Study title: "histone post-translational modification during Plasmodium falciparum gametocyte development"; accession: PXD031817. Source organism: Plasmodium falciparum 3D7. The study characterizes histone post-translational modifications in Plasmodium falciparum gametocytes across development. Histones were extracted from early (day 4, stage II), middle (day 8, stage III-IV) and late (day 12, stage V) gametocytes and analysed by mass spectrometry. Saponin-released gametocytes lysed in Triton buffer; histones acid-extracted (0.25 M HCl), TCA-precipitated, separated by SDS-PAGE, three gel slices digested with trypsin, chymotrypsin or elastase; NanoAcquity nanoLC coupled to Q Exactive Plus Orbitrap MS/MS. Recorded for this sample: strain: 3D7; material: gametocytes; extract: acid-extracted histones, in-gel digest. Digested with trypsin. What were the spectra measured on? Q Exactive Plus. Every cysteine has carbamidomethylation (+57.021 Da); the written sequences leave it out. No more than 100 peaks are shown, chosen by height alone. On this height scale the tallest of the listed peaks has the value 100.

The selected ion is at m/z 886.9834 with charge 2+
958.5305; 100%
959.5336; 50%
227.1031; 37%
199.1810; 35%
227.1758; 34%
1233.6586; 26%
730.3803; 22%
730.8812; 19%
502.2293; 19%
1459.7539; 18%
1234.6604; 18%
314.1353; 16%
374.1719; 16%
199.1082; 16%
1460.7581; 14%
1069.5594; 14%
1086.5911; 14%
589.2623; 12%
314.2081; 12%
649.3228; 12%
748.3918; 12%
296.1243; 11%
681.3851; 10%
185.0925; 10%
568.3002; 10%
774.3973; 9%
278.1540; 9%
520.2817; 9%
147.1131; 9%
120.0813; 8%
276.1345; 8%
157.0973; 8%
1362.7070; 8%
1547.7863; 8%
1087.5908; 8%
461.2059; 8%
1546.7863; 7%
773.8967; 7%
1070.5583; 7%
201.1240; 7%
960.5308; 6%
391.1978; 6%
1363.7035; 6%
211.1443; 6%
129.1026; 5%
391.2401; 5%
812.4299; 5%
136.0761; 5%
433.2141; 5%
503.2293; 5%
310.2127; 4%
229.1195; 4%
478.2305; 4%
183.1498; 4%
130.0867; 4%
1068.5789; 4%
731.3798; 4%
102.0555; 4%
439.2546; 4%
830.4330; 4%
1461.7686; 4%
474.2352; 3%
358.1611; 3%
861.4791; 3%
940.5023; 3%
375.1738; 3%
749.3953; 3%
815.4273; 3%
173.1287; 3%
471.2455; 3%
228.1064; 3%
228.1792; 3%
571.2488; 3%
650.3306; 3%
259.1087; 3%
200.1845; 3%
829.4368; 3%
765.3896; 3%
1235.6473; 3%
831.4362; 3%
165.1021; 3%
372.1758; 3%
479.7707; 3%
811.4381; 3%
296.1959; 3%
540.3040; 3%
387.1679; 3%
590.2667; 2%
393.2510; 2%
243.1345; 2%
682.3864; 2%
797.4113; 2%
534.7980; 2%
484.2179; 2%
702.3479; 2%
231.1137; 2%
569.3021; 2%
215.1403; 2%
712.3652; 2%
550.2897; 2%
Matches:
1. LLSPEFQPIVEELMK [99%]
PTMs: none; Formula: C82H133N17O24S; Calculated monoisotopic mass: 1771.9430 Da; Matched intensity: 91%; Backbone bonds with an ion: 14 of 14; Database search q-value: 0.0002; Protein match: RNA helicase (PF3D7_0320800, O97285); Protein positions: 214-228; Order taken from the database: none
Assigned peaks: 147.1131 y1, 278.1540 y2, 391.2401 y3, 520.2817 y4, 649.3228 y5, 748.3918 y6, 861.4791 y7, 958.5305 y8, 479.7707 y8^2+, 1086.5911 y9, 1233.6586 y10, 1362.7070 y11, 1459.7539 y12, 730.3803 y12^2+, 1546.7863 y13, 773.8967 y13^2+, 830.4330 y14^2+, 227.1758 b2, 314.2081 b3, 540.3040 b5, 815.4273 b7, 129.1026 y1-H2O, 130.0867 y1-NH3, 1068.5789 y9-H2O, 1069.5594 y9-NH3, 534.7980 y9-H2O^2+, 765.3896 y13-NH3^2+, 296.1959 b3-H2O, 393.2510 b4-H2O, 199.1810 a2, 157.0973 internal SP-CO, 173.1287 internal LS-CO, 183.1498 internal PI-CO, 185.0925 internal SP, 199.1082 internal PE-CO, 201.1240 internal LS, 211.1443 internal PI, 215.1403 internal EL-CO, 227.1031 internal PE, 229.1195 internal VE, 243.1345 internal EL, 276.1345 internal FQ, 296.1243 internal SPE-H2O, 310.2127 internal PIV, 314.1353 internal SPE, 358.1611 internal VEE, 372.1758 internal EEL, 374.1719 internal PEF, 439.2546 internal PIVE, 461.2059 internal SPEF, 471.2455 internal IVEE, 502.2293 internal PEFQ, 568.3002 internal PIVEE, 681.3851 internal PIVEEL, 712.3652 internal PEFQPI, 102.0555 immonium E, 120.0813 immonium F, 200.1845 a2 isotope, 228.1064 internal PE isotope, 228.1792 b2 isotope, 375.1738 internal PEF isotope, 503.2293 internal PEFQ isotope, 569.3021 internal PIVEE isotope, 650.3306 y5 isotope, 682.3864 internal PIVEEL isotope, 730.8812 y12^2+ isotope, 731.3798 y12^2+ 2nd isotope, 749.3953 y6 isotope, 774.3973 y13^2+ isotope, 959.5336 y8 isotope, 960.5308 y8 2nd isotope, 1070.5583 y9-NH3 isotope, 1087.5908 y9 isotope, 1234.6604 y10 isotope, 1363.7035 y11 isotope, 1460.7581 y12 isotope, 1461.7686 y12 2nd isotope, 1547.7863 y13 isotope